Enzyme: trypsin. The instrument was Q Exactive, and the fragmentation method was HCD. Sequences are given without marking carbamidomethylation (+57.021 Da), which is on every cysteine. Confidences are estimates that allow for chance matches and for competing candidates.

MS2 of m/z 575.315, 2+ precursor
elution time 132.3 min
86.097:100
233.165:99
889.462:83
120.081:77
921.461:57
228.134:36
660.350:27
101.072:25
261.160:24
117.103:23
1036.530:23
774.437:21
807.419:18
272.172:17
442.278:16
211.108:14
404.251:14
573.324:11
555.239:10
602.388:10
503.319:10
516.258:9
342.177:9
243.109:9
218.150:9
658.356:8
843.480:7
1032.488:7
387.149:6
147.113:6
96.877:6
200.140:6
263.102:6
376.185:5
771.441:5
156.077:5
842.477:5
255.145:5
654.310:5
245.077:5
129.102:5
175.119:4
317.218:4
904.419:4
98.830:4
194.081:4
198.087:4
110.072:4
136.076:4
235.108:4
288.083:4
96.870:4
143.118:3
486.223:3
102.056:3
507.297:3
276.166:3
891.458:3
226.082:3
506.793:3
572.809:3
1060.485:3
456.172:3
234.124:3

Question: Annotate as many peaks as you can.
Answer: y1 +K = 147.113, y2 +A = 218.150, y3 +V = 317.218, y4 +S = 404.251, y5 +V = 503.319, y6 +V = 602.388, y8 +GD = 774.437, y9 +D = 889.462, y10 +F = 1036.530, b2 +LF = 261.160, b3 +D = 376.185, y1-H2O = 129.102, y2-H2O = 200.140, a2 = 233.165, internal-FD-CO = 235.108, internal-FD = 263.102, internal-DGD = 288.083, internal-DGDV = 387.149, imm. L/I = 86.097, imm. F = 120.081

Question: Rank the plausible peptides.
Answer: {"LFDGDVVSVAK": "99%"}
Likely also present: VQNFSMGLPR, 2+, precursor 574.80. Ions: y1 = 175.119, b2 = 228.134, y2 = 272.172, b3 = 342.177, y4 = 442.278, y6 = 660.350, y7 = 807.419, y8 = 921.461